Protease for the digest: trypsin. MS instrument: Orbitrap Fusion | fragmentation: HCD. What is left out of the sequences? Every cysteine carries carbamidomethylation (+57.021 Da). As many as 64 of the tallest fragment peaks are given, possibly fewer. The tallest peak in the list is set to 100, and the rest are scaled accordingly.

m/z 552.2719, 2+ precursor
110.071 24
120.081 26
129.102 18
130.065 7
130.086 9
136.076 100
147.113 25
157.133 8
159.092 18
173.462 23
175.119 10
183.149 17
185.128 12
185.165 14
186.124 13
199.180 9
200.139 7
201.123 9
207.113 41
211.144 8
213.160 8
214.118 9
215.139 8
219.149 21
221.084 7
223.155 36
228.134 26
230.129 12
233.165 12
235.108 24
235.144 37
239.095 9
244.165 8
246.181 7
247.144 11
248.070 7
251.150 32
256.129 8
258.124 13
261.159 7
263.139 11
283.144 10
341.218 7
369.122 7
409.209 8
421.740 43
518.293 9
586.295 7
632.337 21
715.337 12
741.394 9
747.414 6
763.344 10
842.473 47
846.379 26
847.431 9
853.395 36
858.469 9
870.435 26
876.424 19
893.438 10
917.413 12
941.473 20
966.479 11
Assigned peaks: 147.113 is y1, 409.209 is y3, 853.395 is y7, 966.479 is y8, 251.150 is b2, 129.102 is y1-H2O, 130.086 is y1-NH3, 223.155 is a2, 110.071 is Imm-H, 120.081 is Imm-F
Peptide: HITIDDFDK [0.98]
Formula: C49H74N12O17 | Calculated monoisotopic mass: 1102.5295 Da | Intensity explained: 21% | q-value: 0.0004 | Neutral mass: 1102.529 Da